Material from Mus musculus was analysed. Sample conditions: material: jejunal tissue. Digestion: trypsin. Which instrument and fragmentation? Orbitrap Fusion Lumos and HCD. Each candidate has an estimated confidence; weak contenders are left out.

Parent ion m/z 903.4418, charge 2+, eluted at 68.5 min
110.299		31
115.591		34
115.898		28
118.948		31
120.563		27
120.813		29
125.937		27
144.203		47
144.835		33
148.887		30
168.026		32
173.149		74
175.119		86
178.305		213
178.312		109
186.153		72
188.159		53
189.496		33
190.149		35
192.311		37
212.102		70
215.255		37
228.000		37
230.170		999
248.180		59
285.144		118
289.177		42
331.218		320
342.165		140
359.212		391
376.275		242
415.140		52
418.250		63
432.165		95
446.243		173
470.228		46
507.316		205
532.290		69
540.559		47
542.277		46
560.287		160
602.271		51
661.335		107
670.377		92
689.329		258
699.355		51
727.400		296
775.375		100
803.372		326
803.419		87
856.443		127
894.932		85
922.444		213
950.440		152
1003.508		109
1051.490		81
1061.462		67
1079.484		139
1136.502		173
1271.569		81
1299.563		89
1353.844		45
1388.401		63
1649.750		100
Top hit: [TMT6plex]-ESNENFEGYMK[TMT6plex] - 0.99
Bond coverage: 10 of 10 | Protein: Retinol-binding protein 2 (Rbp2, Q08652) | Organism: Mus musculus | Measured neutral mass: 1804.869 Da | Cleavage: one end was not made by the enzyme | Order not shown by the fragments: none
Ion assignments:
- intact tag, 230.170
- b1, 359.212
- b5, 803.372
- a1, 331.218
- y4, 727.400
- b4, 689.329
- y1, 376.275
- a6, 922.444
- y2, 507.316
- b2, 446.243
- b8, 1136.502
- b3, 560.287
- b6, 950.440
- b7, 1079.484
- y5, 856.443
- y6, 1003.508
- a4, 661.335
- a5, 775.375
- y3, 670.377
- b9, 1299.563
- parent-NH3++, 894.932
- a7, 1051.490
- a9, 1271.569
- a3, 532.290
- b7-H2O, 1061.462
- a2, 418.250
- b3-H2O, 542.277